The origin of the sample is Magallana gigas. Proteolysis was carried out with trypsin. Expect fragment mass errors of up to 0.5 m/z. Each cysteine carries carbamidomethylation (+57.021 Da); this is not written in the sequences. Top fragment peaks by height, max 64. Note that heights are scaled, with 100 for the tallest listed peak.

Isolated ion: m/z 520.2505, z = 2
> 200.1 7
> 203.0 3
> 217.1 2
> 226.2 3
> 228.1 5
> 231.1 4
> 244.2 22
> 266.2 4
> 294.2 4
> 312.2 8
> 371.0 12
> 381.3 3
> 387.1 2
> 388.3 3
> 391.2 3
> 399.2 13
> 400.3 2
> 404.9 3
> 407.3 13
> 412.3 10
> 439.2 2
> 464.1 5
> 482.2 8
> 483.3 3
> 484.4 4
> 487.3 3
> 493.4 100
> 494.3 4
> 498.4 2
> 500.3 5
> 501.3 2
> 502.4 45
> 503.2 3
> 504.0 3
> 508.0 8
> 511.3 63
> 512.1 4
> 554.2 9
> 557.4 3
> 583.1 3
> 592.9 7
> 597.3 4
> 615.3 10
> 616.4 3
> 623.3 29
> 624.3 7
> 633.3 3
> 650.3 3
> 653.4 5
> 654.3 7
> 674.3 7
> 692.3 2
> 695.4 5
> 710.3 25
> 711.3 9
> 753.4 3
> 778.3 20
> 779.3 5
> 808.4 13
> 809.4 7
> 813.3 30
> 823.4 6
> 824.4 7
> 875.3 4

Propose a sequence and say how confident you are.
ESLSTDYPK, probability 99%

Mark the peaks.
511.3 precursor-H2O²⁺ | 623.3 y(5) | 710.3 y(6) | 244.2 y(2) | 778.3 b(7)-H2O | 399.2 b(4)-H2O | 407.3 y(3) | 412.3 y(7)²⁺ | 615.3 b(6)-H2O | 711.3 y(6)+i | 312.2 b(3)-H2O or y(5)²⁺ | 624.3 y(5)+i | 823.4 y(7) | 779.3 b(7)-H2O+i | 500.3 b(5)-H2O | 875.3 b(8)-H2O | 616.4 b(6)-H2O+i | 633.3 b(6) | 226.2 y(2)-H2O | 217.1 b(2) | 692.3 y(6)-H2O | 400.3 b(4)-H2O+i

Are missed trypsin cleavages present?
No, none.

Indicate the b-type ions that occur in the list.
b2 and b6.